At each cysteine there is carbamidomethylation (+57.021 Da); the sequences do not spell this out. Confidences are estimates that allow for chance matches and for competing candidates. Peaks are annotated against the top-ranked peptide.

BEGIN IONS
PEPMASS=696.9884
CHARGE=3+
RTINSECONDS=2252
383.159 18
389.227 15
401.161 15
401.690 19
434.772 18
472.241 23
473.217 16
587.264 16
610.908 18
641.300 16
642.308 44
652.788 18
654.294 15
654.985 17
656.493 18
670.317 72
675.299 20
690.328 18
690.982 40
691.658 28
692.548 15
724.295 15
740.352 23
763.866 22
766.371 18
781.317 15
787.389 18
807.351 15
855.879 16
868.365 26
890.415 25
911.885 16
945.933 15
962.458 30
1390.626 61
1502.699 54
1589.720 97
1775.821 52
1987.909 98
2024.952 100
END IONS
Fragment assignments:
y(19)	1987.91
y(15)	1589.72
y(14)	1502.70
y(17)	1775.82
precursor-H2O+++	690.98
y(8)	868.37
b(4)-H2O	383.16
b(8)	787.39
b(6)	587.26
b(4)	401.16
y(6)	724.30
y(18)++	945.93
y(7)	781.32
Interpretation: TPDSVSISPLSHSGPM[Oxidation]M[Oxidation]EGK
Est. probability: 99%
PTMs: oxidation on M16 and oxidation on M17
Monoisotopic mass: 2087.9504 Da
Matched intensity: 40%
Backbone bonds with an ion: 10 of 19

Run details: Protease for the digest: trypsin. Instrument: timsTOF Pro.